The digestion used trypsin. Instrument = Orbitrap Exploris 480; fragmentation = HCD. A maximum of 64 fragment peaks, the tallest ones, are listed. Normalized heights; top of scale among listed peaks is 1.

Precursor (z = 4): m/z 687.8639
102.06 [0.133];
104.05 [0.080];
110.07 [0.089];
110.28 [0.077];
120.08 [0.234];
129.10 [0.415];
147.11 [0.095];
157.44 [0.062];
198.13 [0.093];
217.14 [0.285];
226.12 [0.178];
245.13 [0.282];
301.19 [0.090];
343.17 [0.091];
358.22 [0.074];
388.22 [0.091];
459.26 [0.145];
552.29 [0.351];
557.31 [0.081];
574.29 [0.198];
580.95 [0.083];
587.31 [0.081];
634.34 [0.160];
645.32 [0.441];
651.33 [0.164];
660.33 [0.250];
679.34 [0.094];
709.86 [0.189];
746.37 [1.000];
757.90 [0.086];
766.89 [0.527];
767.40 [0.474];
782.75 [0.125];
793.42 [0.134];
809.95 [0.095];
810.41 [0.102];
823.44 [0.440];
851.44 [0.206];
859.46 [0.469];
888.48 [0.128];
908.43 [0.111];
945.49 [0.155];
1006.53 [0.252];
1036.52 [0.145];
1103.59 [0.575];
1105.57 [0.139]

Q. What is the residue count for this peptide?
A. Number of residues: 26.

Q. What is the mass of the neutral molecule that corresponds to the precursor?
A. Using (m/z − 1.00728) × 4, the mass is 2747.426 Da.

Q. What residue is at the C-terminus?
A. Lysine (K).

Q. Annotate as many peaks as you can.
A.
| m/z | ion |
|---|---|
| 147.11 | y1 |
| 301.19 | y3 |
| 388.22 | y4 |
| 459.26 | y5 |
| 574.29 | y6 |
| 645.32 | y7 |
| 746.37 | y8 |
| 859.46 | y9 |
| 1006.53 | y10 |
| 1103.59 | y11 |
| 552.29 | y11²⁺ |
| 660.33 | b12²⁺ |
| 709.86 | b13²⁺ |
| 766.89 | b14²⁺ |
| 823.44 | b15²⁺ |
| 945.49 | b17²⁺ |
| 129.10 | y1-H2O |
| 587.31 | b11-NH3²⁺ |
| 651.33 | b12-H2O²⁺ |
| 217.14 | int(PF-CO) |
| 245.13 | int(PF) |
| 343.17 | int(EVN) |
| 358.22 | int(LPF) |
| 102.06 | imm. E |
| 104.05 | imm. M |
| 120.08 | imm. F |

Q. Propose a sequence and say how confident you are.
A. AKKELSTAMETEVNLPFITADASGPK (99%)

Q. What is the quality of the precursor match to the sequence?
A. The calculated m/z equals 687.8586; accordingly, the error equals +7.8 ppm.

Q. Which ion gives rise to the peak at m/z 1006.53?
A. m/z 1006.53 is y10: the last 10 residues (FITADASGPK), charge 1+.

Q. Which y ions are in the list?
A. y1, y3, y4, y5, y6, y7, y8, y9, y10 and y11.

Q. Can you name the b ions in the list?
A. b12, b13, b14, b15 and b17.